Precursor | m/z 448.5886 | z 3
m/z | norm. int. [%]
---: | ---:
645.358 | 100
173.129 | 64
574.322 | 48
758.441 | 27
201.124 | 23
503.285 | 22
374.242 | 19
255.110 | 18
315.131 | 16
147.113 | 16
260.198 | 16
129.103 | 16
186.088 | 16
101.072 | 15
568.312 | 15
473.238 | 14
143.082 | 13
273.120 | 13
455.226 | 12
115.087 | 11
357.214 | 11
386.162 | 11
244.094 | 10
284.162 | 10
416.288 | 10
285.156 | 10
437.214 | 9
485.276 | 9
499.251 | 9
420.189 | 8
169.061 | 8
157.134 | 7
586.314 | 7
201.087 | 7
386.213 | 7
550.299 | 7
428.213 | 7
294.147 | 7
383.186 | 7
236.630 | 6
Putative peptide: TVGQSLIAAENLK
How sure: 0.99
Also possible: n/a
Calculated mass: 1342.7456 Da
Matched intensity: 83%
Bond coverage: 9 of 12
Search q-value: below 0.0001
Neutral mass: 1342.744 Da
Matched peaks: 101.072 [Imm-Q]; 115.087 [internal-AA-CO]; 129.103 [y1-H2O]; 143.082 [internal-AA]; 147.113 [y1]; 173.129 [a2]; 186.088 [internal-GQ]; 201.087 [internal-AE]; 201.124 [b2]; 244.094 [internal-EN]; 255.110 [internal-GQS-H2O]; 260.198 [y2]; 273.120 [internal-GQS]; 285.156 [internal-VGQ]; 315.131 [internal-AEN]; 357.214 [y3-NH3]; 374.242 [y3]; 428.213 [internal-AENL]; 455.226 [b5-H2O]; 473.238 [b5]; 485.276 [y4-H2O]; 503.285 [y4]; 568.312 [b6-H2O]; 574.322 [y5]; 645.358 [y6]; 758.441 [y7]

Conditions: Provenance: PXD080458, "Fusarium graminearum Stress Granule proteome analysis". Sample organism: Fusarium graminearum. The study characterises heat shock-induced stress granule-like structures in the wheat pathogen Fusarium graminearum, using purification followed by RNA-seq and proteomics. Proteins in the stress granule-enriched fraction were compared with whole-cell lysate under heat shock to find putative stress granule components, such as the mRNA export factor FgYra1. Conditions of this sample: extract: stress granule-enriched fraction. The proteins had been digested by trypsin. The instrument was Q Exactive.